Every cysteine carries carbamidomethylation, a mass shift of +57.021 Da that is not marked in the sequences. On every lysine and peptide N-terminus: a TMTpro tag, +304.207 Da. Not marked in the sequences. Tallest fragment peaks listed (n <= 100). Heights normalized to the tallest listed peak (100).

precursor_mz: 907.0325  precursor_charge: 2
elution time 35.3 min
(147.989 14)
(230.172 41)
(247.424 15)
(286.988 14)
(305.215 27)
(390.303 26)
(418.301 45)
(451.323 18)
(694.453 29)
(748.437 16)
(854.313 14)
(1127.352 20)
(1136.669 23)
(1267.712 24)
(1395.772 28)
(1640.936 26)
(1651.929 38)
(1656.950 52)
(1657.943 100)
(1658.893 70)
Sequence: LQMAIEESKR [0.99]
Modified residues: only the fixed ones | Formula: C66[13C]14H139N17[15N]4O23S | Error: +4.4 ppm | Cleavages seen: 5 of 9 | Source protein: Epsin-1 (Epn1, Q80VP1) | Position in protein: 238-247 | Species: Mus musculus | Neutral mass: 1812.050 Da
Interpreted peaks: cleaved tag (305.215), a1 (390.303), b1 (418.301), y3 (694.453), b4 (748.437), y7 (1136.669), y8 (1267.712), y9 (1395.772)

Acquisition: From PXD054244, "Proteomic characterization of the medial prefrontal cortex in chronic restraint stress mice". Species: Mus musculus. Proteins were proteolysed with trypsin. For these measurements the instrument was Orbitrap Fusion Lumos.